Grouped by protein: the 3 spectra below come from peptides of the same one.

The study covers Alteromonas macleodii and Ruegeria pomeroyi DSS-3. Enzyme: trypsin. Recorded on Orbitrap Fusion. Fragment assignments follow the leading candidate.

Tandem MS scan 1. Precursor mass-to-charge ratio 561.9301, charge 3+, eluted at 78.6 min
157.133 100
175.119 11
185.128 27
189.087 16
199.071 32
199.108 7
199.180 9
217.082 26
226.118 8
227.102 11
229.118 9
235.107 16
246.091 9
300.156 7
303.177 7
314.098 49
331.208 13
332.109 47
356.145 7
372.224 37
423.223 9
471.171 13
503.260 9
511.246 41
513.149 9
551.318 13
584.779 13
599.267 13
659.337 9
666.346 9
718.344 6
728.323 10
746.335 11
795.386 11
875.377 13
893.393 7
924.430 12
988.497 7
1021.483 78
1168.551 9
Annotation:
m/z 157.133: a2
m/z 185.128: b2
m/z 189.087: int DT-CO
m/z 199.071: int DT-H2O
m/z 199.108: int PE-CO
m/z 217.082: int DT
m/z 227.102: int PE
m/z 229.118: int LD
m/z 300.156: b3
m/z 314.098: int DTD-H2O
m/z 332.109: int DTD
m/z 356.145: int PEE
m/z 423.223: y3
m/z 471.171: int PEED
m/z 511.246: y8^2
m/z 551.318: y4
m/z 584.779: y9^2
m/z 599.267: int PEEDK
m/z 666.346: y5
m/z 746.335: int PEEDKF
m/z 795.386: y6
m/z 924.430: y7
m/z 1021.483: y8
m/z 1168.551: y9
ID: ALDTDFPEEDKFEK
Reliability: very high, 99%

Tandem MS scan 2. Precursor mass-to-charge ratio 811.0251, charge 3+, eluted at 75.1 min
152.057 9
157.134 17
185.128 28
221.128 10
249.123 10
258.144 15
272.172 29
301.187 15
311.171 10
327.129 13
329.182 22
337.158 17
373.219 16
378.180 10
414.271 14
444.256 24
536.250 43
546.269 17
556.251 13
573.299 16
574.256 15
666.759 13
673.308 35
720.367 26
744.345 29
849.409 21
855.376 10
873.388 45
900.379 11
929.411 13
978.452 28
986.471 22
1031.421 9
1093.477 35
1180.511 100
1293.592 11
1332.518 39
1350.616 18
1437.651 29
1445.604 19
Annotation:
m/z 221.128: a2
m/z 249.123: b2
m/z 327.129: int PND
m/z 337.158: y6^2
m/z 378.180: y3
m/z 536.250: y5
m/z 546.269: a5
m/z 556.251: b5-H2O
m/z 574.256: b5
m/z 666.759: b12^2
m/z 673.308: y6
m/z 744.345: y7
m/z 855.376: y8-H2O
m/z 873.388: y8
m/z 900.379: b8
m/z 929.411: y17^2
m/z 986.471: y9
m/z 1031.421: b9
m/z 1332.518: b12
m/z 1445.604: b13
ID: FTTSHPNDMADDLIEAHGTC[Carbamidomethyl]AK
Reliability: very high, 99%
Looks chimeric with: IASGLSDEEFEATPR, 2+, precursor 811.38. Ions: b2 185.128, y2 272.172, b4 329.182, y3 373.219, y4 444.256, y5 573.299, y6 720.367, y7 849.409, y8 978.452, y9 1093.477, y10 1180.511, y11 1293.592, y12 1350.616, y13 1437.651

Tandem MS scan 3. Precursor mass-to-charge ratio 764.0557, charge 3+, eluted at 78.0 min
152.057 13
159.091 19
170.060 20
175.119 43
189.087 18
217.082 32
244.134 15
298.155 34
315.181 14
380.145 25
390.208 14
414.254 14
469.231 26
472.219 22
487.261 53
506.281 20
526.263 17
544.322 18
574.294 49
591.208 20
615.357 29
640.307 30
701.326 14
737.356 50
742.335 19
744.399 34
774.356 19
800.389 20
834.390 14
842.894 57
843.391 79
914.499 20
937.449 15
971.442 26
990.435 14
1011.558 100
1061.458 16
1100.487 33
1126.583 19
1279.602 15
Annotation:
m/z 175.119: y1
m/z 189.087: a2
m/z 217.082: b2
m/z 380.145: b3
m/z 469.231: b8^2
m/z 506.281: y10^2
m/z 544.322: y5
m/z 615.357: y6
m/z 640.307: b11^2
m/z 701.326: b6
m/z 744.399: y7
m/z 800.389: b7
m/z 914.499: y9
m/z 937.449: b8
m/z 1011.558: y10
m/z 1126.583: y11
m/z 1279.602: b11
ID: SEYLHAVHVQDPGLEAGQIAR
Reliability: very high, 99%

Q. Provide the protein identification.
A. tRNA-2-methylthio-N(6)-dimethylallyladenosine synthase (miaB, Q5LLM0, Ruegeria pomeroyi).

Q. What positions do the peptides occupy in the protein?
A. ALDTDFPEEDKFEK (125-138), FTTSHPNDMADDLIEAHGTCAK (237-258), SEYLHAVHVQDPGLEAGQIAR (403-423).

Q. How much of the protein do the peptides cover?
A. 57 of its 439 residues (13%).